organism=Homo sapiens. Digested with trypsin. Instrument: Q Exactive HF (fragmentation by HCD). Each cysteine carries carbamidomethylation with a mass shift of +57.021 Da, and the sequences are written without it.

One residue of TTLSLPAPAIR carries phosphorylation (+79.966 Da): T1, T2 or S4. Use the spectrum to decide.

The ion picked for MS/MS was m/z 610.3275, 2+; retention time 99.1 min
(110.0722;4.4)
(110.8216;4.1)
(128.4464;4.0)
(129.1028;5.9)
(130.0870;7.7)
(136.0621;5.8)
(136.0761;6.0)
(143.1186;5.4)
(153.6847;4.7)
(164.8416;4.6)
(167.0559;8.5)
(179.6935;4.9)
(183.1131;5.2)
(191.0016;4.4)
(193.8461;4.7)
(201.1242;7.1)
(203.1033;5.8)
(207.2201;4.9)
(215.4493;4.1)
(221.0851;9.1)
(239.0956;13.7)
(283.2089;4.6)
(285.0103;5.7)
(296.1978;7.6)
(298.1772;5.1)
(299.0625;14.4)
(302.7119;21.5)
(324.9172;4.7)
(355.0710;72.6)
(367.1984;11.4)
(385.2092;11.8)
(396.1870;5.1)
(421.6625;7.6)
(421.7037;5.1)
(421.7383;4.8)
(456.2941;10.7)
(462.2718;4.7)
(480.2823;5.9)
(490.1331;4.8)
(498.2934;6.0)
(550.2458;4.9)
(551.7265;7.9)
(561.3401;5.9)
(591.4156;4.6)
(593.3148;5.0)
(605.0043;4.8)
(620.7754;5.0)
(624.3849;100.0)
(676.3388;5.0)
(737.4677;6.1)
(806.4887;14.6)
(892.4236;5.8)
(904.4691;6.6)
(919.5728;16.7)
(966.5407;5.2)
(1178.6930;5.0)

The modification sits at S4, so the peptide is TTLS(+79.97)LPAPAIR. The site that agrees with b2 at 203.1033 and y8 at 904.4691 is S4 and not T2. Placement on S4 fits b2 at 203.1033 and y8 at 904.4691; placement on T1 does not.

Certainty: near certain
Fragment assignments: 203.1033 is b2, 298.1772 is b3-H2O, 385.2092 is b4-H3PO4, 456.2941 is y4, 498.2934 is b5-H3PO4, 561.3401 is precursor-H3PO4 2+, 624.3849 is y6, 737.4677 is y7, 806.4887 is y8-H3PO4, 904.4691 is y8, 919.5728 is y9-H3PO4